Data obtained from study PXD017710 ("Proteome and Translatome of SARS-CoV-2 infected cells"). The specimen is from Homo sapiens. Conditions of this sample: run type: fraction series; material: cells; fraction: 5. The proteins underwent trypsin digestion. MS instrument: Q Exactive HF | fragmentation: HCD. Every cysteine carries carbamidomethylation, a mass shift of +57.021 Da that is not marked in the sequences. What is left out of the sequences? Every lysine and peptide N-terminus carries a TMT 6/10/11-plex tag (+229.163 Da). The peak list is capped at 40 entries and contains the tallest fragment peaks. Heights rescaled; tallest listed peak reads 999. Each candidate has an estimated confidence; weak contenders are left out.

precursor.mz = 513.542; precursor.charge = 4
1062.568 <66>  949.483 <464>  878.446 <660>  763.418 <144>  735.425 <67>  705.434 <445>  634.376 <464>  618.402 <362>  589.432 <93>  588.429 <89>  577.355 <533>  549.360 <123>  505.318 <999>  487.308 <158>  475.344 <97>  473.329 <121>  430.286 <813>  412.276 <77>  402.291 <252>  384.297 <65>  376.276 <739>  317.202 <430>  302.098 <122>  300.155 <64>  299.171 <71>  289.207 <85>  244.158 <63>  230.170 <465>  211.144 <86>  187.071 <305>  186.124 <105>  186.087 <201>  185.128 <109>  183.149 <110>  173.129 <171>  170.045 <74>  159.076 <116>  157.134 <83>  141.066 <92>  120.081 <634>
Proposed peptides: {"SIFGEDALANVSIEK": "99%"}
Modifications: only the fixed ones
Calculated monoisotopic mass: 2050.1352 Da
Share of listed intensity explained: 89%
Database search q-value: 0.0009
Protein's organism: Homo sapiens
Marked peaks: 376.276 (y1 +K), 505.318 (y2 +E), 618.402 (y3 +I), 705.434 (y4 +S), 317.202 (b1 +S), 430.286 (b2 +I), 577.355 (b3 +F), 634.376 (b4 +G), 763.418 (b5 +E), 878.446 (b6 +D), 949.483 (b7 +A), 1062.568 (b8 +L), 487.308 (y2-H2O), 244.158 (y2-H2O^2+), 412.276 (b2-H2O), 289.207 (a1), 402.291 (a2), 549.360 (a3), 735.425 (a5), 157.134 (AL-CO internal), 159.076 (GE-CO internal), 185.128 (AL internal), 186.087 (AN internal), 187.071 (GE internal), 299.171 (LAN internal), 300.155 (DAL internal), 302.098 (GED internal), 120.081 (imm(F)), 230.170 (intact tag)